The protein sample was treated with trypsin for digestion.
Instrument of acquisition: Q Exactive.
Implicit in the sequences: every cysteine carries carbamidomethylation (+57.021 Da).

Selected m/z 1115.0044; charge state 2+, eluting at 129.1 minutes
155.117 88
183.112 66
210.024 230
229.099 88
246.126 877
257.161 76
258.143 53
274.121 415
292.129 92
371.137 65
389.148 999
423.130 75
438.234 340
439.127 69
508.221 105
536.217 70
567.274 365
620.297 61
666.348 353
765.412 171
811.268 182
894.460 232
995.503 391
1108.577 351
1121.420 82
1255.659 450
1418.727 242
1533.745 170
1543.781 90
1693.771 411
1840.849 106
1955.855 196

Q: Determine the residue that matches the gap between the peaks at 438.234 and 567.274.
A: For a gap of 129.040, the match is glutamate (E), with residue mass 129.043.

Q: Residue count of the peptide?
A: 17 residues.

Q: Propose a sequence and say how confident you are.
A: CLDFCDYFLTEVVEYQK
Conf.: probable

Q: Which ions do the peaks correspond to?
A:
- 438.234: y3
- 567.274: y4
- 666.348: y5
- 765.412: y6
- 894.460: y7
- 995.503: y8
- 1108.577: y9
- 1255.659: y10
- 1418.727: y11
- 1533.745: y12
- 1693.771: y13
- 1840.849: y14
- 1955.855: y15
- 274.121: b2
- 389.148: b3
- 536.217: b4
- 811.268: b6
- 1121.420: b8
- 257.161: y2-H2O
- 258.143: y2-NH3
- 371.137: b3-H2O
- 246.126: a2
- 508.221: a4
- 292.129: int. YQ
- 423.130: int. DFC
- 439.127: int. CDY

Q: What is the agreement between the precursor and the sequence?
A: Expected m/z 1114.9976; deviation +6.1 ppm.

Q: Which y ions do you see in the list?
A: y3, y4, y5, y6, y7, y8, y9, y10, y11, y12, y13, y14 and y15.

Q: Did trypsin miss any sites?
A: No missed cleavages.

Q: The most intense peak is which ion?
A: The peak at m/z 389.148 comes from b3, that is, the first 3 residues (CLD), charge 1+.